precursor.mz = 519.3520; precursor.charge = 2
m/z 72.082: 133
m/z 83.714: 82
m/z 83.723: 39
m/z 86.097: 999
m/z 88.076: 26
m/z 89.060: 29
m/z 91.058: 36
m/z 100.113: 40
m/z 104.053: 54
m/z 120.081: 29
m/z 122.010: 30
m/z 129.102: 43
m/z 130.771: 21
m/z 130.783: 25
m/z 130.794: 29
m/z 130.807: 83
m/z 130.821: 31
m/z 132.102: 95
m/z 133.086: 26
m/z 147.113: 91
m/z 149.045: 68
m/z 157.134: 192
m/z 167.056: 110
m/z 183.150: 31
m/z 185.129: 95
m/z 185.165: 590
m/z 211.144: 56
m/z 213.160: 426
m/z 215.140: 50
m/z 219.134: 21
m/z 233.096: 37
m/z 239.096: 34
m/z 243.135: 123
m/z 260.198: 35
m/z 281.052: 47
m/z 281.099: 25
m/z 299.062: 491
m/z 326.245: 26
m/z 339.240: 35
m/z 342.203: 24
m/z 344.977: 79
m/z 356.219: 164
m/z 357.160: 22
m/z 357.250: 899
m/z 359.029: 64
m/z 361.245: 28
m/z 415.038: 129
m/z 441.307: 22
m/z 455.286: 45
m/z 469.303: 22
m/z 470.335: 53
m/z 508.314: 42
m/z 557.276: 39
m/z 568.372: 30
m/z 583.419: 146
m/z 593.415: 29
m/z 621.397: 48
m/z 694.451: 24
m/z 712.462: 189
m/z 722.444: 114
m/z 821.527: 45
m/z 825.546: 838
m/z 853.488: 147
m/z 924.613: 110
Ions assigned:
y1: 147.11
y2: 260.20
y3: 357.25
y4: 470.34
y5: 583.42
y6: 712.46
y7: 825.55
y8: 924.61
b2: 213.16
b3: 326.25
b4: 455.29
b5: 568.37
y1-18: 129.10
y3-18: 339.24
y6-18: 694.45
a2: 185.17
int IP-28: 183.15
int IP: 211.14
int LE-28: 215.14
int LE: 243.14
int VLE: 342.20
int LEL: 356.22
int LELI: 469.30
imm. V: 72.08
imm. L/I: 86.10
Rank 1: IVLELIPLK
Confidence: 0.99
Modifications: none; Precursor error: -0.2 ppm; Matched intensity: 67%; Backbone bonds with an ion: 8 of 8; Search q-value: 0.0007; Protein match: Cytochrome c oxidase subunit 2 (MT-CO2, P00403)

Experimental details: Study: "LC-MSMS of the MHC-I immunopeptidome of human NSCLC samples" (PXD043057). The sample was obtained from Homo sapiens. Experimental condition: material: lung tumor tissue; clinical group: non-small cell lung carcinoma; extract: MHC class I immunoprecipitation (W6/32), eluted peptides. Sample preparation did not include digestion with a protease. Instrument for these spectra: orbitrap.